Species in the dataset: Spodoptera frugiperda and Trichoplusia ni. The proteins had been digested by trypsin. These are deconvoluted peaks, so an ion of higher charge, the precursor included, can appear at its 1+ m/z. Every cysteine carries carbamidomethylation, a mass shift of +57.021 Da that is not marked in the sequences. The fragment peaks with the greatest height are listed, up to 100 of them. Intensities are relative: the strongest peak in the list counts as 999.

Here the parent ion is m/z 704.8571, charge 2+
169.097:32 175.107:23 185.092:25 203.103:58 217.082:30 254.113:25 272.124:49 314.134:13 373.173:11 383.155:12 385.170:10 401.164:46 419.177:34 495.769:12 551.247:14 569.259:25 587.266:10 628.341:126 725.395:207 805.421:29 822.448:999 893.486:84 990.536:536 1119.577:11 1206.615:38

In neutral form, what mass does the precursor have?
With 1.00728 as the proton mass, (m/z − 1.00728) × 2 = 1407.700 Da.

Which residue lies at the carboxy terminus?
It is arginine (R).

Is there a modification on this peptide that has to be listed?
No modifications to list.

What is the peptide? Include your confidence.
TTSEPAPPPPATSR
Certainty: 99%

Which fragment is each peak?
169.10 [int PA] | 175.11 [a_2] | 185.09 [b_2-H2O] | 203.10 [b_2] | 217.08 [int SE] | 272.12 [b_3-H2O] | 314.13 [int SEP] | 385.17 [int SEPA] | 401.16 [b_4-H2O] | 419.18 [b_4] | 495.77 [y_10 2+] | 569.26 [b_6-H2O] | 587.27 [b_6] | 628.34 [y_6] | 725.40 [y_7] | 805.42 [y_8-NH3] | 822.45 [y_8] | 893.49 [y_9] | 990.54 [y_10] | 1119.58 [y_11] | 1206.62 [y_12]

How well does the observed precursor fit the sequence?
With a calculated m/z of 704.8570, the error comes to +0.2 ppm.

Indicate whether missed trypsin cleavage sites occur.
No, none.

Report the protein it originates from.
Protein TIS11 isoform X1 (LOC118268001, A0A9R0ETL8, Spodoptera frugiperda), residues 98 to 111; number of other genes with the same peptide: 2.

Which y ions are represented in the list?
y6, y7, y8, y9, y10, y11 and y12.